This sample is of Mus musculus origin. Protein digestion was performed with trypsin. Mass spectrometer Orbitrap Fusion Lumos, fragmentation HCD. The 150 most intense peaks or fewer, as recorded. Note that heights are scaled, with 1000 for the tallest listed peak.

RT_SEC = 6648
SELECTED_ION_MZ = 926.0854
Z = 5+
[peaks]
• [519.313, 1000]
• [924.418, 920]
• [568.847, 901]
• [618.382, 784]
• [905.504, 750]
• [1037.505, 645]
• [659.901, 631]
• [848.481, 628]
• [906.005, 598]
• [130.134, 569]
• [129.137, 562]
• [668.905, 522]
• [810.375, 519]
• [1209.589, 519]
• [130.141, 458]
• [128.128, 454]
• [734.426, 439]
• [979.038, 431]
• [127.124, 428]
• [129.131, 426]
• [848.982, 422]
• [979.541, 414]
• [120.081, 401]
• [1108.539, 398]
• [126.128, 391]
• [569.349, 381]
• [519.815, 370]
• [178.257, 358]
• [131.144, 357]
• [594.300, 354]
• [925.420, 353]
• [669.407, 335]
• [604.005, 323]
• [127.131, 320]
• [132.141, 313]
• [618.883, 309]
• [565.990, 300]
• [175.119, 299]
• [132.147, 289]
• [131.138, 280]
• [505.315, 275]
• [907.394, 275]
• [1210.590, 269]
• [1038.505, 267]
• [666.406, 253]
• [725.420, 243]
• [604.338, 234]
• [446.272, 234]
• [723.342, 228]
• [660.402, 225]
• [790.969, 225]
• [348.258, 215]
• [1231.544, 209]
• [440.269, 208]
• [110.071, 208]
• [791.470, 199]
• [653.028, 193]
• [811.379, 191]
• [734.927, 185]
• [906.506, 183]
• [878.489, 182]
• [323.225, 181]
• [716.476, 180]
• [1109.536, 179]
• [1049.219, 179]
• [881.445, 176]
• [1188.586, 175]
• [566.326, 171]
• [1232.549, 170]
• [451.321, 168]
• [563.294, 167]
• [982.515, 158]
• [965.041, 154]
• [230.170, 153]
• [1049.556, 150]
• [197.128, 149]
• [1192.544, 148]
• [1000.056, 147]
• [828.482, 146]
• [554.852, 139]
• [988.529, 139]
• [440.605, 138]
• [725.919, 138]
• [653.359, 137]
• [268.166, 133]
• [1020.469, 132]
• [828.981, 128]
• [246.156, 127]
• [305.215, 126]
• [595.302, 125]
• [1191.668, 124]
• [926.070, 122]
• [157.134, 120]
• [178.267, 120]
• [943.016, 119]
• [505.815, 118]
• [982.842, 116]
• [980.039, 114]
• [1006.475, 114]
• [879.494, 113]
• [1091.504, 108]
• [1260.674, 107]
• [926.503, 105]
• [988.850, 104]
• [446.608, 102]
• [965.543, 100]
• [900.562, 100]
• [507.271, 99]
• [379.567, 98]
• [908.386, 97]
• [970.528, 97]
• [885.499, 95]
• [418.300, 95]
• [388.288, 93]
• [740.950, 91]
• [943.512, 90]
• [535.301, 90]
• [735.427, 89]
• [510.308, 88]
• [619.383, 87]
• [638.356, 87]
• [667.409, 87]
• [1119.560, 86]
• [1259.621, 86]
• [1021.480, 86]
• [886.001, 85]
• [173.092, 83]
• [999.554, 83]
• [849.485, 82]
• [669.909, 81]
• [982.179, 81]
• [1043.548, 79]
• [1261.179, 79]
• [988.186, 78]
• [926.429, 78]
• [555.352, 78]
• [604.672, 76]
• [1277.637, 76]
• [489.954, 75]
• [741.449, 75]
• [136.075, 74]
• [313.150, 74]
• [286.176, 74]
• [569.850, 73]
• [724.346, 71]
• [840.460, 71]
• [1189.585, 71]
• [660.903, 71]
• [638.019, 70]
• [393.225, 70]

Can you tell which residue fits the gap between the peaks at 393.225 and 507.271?
A residue mass of 114.043, that of asparagine (N), matches the observed gap of 114.046.

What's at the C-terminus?
Residue: arginine (R).

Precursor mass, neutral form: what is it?
4625.391 Da = 5 × (m/z − 1.00728).

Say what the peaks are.
* 175.12 = y1
* 246.16 = y2
* 393.23 = y3
* 507.27 = y4
* 594.30 = y5
* 723.34 = y6
* 810.38 = y7
* 924.42 = y8
* 1037.51 = y9
* 1108.54 = y10
* 1209.59 = y11
* 716.48 = b4
* 900.56 = b6
* 519.31 = b7 2+
* 568.85 = b8 2+
* 379.57 = b8 3+
* 618.38 = b9 2+
* 668.91 = b10 2+
* 446.27 = b10 3+
* 734.43 = b11 2+
* 489.95 = b11 3+
* 790.97 = b12 2+
* 848.48 = b13 2+
* 565.99 = b13 3+
* 905.50 = b14 2+
* 604.01 = b14 3+
* 979.04 = b15 2+
* 653.03 = b15 3+
* 840.46 = b20 3+
* 988.19 = b24 3+
* 907.39 = y8-NH3
* 1020.47 = y9-NH3
* 1091.50 = y10-NH3
* 510.31 = b7-H2O 2+
* 659.90 = b10-H2O 2+
* 725.42 = b11-H2O 2+
* 970.53 = b15-NH3 2+
* 173.09 = int TA
* 268.17 = int AIT-H2O
* 286.18 = int AIT
* 313.15 = int PTN
* 563.29 = int PTNLH
* 110.07 = imm. H
* 120.08 = imm. F
* 305.22 = intact tag
* 126.13 = reporter ion
* 127.12 = reporter ion
* 127.13 = reporter ion
* 128.13 = reporter ion
* 129.13 = reporter ion
* 129.14 = reporter ion
* 130.13 = reporter ion
* 130.14 = reporter ion
* 131.14 = reporter ion
* 131.14 = reporter ion
* 132.14 = reporter ion
* 132.15 = reporter ion
* 446.61 = b10 3+ isotope
* 519.82 = b7 2+ isotope
* 566.33 = b13 3+ isotope
* 569.35 = b8 2+ isotope
* 569.85 = b8 2+ 2nd isotope
* 595.30 = y5 isotope
* 604.34 = b14 3+ isotope
* 604.67 = b14 3+ 2nd isotope
* 618.88 = b9 2+ isotope
* 619.38 = b9 2+ 2nd isotope
* 653.36 = b15 3+ isotope
* 660.40 = b10-H2O 2+ isotope
* 660.90 = b10-H2O 2+ 2nd isotope
* 669.41 = b10 2+ isotope
* 669.91 = b10 2+ 2nd isotope
* 724.35 = y6 isotope
* 725.92 = b11-H2O 2+ isotope
* 734.93 = b11 2+ isotope
* 735.43 = b11 2+ 2nd isotope
* 791.47 = b12 2+ isotope
* 811.38 = y7 isotope
* 848.98 = b13 2+ isotope
* 849.49 = b13 2+ 2nd isotope
* 906.01 = b14 2+ isotope
* 906.51 = b14 2+ 2nd isotope
* 925.42 = y8 isotope
* 926.43 = y8 2nd isotope
* 979.54 = b15 2+ isotope
* 980.04 = b15 2+ 2nd isotope
* 988.53 = b24 3+ isotope
* 1021.48 = y9-NH3 isotope
* 1038.51 = y9 isotope
* 1109.54 = y10 isotope
* 1210.59 = y11 isotope

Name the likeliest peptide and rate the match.
1. [TMTpro]-RAALPSHVVTMLDNFPTNLHPMSQLSAAITALNSESNFAR (prob. 0.99)

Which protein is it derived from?
Citrate synthase, mitochondrial (Cs, Q9CZU6), residues 144 to 183.

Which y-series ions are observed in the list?
y1, y2, y3, y4, y5, y6, y7, y8, y9, y10 and y11.